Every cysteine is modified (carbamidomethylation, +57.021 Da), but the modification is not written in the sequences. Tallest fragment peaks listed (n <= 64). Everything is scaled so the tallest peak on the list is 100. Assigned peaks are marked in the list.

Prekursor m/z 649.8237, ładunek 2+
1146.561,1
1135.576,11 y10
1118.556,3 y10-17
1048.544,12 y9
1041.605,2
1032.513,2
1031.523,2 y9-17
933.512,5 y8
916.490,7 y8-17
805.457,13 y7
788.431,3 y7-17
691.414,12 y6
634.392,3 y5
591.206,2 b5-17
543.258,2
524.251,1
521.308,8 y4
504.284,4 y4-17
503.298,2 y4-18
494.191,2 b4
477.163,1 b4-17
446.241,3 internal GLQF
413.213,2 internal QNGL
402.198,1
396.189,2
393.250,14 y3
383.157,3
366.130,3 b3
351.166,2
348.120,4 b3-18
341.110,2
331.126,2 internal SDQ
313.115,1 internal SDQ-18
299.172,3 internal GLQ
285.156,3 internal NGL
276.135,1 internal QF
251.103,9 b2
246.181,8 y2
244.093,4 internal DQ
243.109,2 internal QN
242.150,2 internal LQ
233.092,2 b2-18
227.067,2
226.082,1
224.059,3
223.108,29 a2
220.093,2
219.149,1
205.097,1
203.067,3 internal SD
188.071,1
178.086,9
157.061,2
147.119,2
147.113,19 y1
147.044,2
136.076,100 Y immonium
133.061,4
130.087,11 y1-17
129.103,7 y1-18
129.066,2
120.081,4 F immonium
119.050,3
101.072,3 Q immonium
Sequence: YSDQNGLQFVK
Certainty: confident
Could also be: none
Molecular formula: C58H87N15O19; Calculated monoisotopic mass: 1297.6303 Da; Matched intensity: 86%; Cleavages seen: 10 of 10; Neutral mass: 1297.633 Da; Order taken from the database: none

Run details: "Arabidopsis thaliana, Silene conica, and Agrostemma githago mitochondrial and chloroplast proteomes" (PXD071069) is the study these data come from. The sample: organism: Arabidopsis thaliana; strain: Col-0; material: purified chloroplasts from rosette leaves; time: about 9 weeks after sowing; medium: potting mix, short day (10 h light); extract: PreOmics iST lysis, S-trap tryptic digest. Protease used: trypsin. Precursors were fragmented using HCD; instrument: Q Exactive HF.